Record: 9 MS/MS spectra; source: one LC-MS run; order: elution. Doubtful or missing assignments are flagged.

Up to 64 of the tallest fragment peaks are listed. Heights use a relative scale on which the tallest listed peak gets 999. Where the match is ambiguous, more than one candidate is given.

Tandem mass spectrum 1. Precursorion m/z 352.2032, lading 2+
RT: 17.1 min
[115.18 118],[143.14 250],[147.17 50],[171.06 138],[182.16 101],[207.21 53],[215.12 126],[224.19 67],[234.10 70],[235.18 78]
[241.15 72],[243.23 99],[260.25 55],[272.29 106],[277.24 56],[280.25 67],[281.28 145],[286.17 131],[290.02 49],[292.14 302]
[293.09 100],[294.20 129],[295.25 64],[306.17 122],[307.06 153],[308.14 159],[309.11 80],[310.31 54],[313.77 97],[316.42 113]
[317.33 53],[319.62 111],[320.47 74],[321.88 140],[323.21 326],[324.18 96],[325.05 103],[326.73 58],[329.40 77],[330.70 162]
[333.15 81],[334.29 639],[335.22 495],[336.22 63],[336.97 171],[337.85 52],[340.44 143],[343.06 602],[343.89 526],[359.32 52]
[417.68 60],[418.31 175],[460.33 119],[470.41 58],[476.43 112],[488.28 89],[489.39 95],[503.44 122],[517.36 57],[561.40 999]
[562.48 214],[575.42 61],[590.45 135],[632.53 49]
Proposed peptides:
* GIDGLTK (confidence 0.35)
What each peak is: a2 at 143.14, y1 at 147.17, b2 at 171.06, b3 at 286.17, b4-H2O at 325.05, y4 at 418.31

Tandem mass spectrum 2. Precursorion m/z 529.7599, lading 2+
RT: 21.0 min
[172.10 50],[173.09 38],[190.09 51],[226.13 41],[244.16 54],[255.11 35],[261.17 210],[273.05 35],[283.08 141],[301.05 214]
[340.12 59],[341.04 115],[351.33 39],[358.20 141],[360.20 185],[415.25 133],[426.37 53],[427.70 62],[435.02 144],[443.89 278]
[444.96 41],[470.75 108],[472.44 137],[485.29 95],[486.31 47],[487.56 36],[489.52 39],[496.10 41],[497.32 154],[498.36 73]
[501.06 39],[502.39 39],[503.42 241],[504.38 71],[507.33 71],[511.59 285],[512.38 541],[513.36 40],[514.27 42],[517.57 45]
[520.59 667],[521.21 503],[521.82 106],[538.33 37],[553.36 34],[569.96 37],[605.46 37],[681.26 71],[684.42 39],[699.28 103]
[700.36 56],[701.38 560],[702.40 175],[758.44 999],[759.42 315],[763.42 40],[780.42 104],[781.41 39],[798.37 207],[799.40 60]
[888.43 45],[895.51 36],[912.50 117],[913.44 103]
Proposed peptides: unidentified

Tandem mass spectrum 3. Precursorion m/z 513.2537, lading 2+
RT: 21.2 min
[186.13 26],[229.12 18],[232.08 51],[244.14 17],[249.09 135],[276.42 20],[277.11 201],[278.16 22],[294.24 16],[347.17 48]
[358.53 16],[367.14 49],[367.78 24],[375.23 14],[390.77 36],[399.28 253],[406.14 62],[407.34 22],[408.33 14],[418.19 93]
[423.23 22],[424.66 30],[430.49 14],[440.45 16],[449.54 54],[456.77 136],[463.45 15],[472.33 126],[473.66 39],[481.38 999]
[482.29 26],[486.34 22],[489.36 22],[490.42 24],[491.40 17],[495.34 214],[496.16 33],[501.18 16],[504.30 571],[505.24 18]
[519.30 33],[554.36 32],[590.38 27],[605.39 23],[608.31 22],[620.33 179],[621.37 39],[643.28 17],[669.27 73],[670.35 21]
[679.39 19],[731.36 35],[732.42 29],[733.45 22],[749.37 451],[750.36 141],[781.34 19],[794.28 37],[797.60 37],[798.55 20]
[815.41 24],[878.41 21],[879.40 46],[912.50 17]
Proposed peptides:
* LDKDM[+15.9949]LM[+15.9949]K (confidence 0.95)
What each peak is: y2-NH3 at 277.11, y6++ at 399.28, y7++ at 456.77, b4 at 472.33, parent-H2O++ at 504.30, y4 at 554.36, y5 at 669.27, y5 isotope at 670.35, b7 at 879.40

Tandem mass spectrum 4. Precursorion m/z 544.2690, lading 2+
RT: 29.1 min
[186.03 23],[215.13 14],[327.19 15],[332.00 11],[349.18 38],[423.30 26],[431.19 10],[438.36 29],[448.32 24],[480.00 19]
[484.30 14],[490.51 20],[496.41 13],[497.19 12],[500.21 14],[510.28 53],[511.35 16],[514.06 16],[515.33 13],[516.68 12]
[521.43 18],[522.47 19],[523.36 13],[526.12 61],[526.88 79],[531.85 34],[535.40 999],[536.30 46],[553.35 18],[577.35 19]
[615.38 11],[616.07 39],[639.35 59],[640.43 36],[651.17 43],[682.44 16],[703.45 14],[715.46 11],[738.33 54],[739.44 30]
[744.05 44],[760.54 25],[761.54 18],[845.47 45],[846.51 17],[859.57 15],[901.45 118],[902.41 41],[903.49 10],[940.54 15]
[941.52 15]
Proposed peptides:
* ELYEDYKK (confidence 0.85)
What each peak is: y6++ at 423.30, y3 at 438.36, y6 at 845.47, y6 isotope at 846.51

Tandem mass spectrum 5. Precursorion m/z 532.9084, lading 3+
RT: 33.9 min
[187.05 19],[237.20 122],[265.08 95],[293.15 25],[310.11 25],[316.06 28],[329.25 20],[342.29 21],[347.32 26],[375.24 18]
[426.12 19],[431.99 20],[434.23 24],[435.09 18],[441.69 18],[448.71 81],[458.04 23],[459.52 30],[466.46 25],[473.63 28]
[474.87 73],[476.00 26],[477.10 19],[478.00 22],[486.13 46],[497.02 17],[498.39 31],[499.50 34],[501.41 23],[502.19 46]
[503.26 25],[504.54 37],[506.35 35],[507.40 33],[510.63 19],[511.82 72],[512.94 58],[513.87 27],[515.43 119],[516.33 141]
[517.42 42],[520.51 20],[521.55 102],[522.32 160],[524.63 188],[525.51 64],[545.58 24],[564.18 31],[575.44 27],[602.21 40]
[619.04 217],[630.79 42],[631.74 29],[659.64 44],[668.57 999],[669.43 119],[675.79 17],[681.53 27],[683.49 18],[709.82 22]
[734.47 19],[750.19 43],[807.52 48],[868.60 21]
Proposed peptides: unassigned

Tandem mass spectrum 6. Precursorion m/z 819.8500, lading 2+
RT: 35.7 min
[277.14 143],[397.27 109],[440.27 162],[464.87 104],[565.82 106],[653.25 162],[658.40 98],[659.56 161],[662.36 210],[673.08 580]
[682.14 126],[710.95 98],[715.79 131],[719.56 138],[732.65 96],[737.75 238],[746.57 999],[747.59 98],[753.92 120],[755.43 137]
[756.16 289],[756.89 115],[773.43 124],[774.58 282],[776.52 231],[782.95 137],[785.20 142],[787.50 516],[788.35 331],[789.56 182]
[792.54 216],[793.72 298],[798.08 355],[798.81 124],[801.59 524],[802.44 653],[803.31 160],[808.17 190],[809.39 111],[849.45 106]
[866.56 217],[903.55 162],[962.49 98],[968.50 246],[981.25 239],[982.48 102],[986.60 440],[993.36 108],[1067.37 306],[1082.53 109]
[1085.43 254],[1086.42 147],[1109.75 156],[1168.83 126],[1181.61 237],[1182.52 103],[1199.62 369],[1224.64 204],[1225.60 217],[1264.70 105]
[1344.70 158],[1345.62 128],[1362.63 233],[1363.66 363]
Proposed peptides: not identified

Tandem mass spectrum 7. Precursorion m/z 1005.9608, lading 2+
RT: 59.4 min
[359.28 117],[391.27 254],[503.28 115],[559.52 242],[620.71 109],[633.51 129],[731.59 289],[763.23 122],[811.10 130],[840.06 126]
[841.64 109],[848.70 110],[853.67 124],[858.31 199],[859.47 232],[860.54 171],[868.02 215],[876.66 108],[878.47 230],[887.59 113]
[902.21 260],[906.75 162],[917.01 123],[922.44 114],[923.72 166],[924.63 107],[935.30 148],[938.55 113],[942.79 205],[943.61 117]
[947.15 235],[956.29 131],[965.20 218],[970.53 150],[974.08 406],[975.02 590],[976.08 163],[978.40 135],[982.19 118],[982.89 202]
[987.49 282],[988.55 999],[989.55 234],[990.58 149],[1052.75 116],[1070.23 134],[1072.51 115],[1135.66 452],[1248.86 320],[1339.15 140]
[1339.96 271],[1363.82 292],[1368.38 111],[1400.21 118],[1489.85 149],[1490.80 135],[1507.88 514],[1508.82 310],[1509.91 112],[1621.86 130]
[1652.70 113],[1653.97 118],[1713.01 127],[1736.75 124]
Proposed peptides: unassigned

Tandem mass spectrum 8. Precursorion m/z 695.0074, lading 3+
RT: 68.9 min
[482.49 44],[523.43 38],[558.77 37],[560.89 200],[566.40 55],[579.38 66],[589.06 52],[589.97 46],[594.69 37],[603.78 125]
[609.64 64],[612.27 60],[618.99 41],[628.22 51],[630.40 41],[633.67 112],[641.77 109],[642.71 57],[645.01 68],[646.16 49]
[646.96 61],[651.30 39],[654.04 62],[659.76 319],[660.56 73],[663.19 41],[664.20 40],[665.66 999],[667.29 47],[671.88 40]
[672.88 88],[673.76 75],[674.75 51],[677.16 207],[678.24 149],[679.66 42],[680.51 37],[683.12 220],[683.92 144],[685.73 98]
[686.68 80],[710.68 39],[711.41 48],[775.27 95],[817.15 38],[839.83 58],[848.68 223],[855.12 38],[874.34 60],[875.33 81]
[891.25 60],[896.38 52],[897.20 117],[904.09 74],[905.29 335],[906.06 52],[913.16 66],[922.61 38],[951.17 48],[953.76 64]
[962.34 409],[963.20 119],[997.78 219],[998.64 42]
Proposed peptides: no peptide assigned

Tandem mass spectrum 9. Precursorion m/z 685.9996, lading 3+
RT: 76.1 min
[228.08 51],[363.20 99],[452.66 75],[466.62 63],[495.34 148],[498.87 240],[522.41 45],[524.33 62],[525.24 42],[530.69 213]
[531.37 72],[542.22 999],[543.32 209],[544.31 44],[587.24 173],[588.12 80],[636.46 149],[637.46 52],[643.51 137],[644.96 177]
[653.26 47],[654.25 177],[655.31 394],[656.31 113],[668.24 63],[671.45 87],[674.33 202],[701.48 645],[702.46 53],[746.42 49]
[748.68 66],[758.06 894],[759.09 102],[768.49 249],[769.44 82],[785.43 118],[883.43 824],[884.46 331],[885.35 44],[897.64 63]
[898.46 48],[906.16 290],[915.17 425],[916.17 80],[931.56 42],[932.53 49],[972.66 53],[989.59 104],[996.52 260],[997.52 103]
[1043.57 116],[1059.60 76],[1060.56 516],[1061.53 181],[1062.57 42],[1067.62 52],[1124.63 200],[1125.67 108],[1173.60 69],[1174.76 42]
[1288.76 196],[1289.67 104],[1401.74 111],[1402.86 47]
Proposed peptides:
* VELIDDFEVVLDEFMDK (confidence 0.25)
* VELIDDFEVLVDEFMDK (confidence 0.10)
What each peak is (first sequence): y8++ at 498.87, b9++ at 530.69, a5 at 542.22, y8 at 996.52, y8 isotope at 997.52, b9 at 1060.56, b9 isotope at 1061.53

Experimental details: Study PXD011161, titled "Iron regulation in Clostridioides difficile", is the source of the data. The sample was sourced from Clostridioides difficile 050-P50-2011. Recorded for this sample: material: cells (cytoplasmic proteome); genotype: wild type; treatment: high iron; dose: 15 µM iron; time: exponential growth phase; medium: Clostridium difficile minimal medium (CDMM). The protease here was trypsin. Precursors were fragmented using CID; instrument: LTQ Orbitrap Elite. MS2 resolution: low (0.5 m/z tolerance).